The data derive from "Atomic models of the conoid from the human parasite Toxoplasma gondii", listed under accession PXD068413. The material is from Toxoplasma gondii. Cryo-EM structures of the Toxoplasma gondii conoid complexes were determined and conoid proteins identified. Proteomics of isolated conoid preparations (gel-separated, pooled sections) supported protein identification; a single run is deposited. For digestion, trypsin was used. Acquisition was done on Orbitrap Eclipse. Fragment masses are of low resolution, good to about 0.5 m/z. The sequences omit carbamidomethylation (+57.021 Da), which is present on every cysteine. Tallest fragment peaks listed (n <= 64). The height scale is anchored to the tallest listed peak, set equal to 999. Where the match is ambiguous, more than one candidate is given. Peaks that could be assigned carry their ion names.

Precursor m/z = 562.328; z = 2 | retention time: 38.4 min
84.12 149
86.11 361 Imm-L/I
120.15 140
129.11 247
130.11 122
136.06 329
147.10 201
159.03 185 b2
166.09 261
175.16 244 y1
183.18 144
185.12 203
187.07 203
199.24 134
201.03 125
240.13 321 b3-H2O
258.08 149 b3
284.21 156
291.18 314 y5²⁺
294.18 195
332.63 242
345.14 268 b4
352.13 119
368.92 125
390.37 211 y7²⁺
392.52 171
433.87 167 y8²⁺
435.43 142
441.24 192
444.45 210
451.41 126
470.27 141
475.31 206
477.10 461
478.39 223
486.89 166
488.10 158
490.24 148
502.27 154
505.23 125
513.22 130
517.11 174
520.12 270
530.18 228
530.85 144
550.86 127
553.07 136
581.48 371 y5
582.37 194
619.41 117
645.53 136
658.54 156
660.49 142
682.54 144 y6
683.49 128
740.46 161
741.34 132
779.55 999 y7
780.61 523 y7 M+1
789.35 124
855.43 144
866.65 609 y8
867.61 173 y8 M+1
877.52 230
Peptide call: ASVSPTPPLVR
Probability correct: 98%
Other possibilities: -
Modifications: none | Formula: C50H86N14O15 | Monoisotopic mass: 1122.6397 Da | Cleavages seen: 6 of 10 | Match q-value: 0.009 | From protein: Transmembrane protein (TGME49_263660, A0A125YUJ8) | Observed mass: 1122.641 Da | Order not shown by the fragments: A1-S2, P7-V10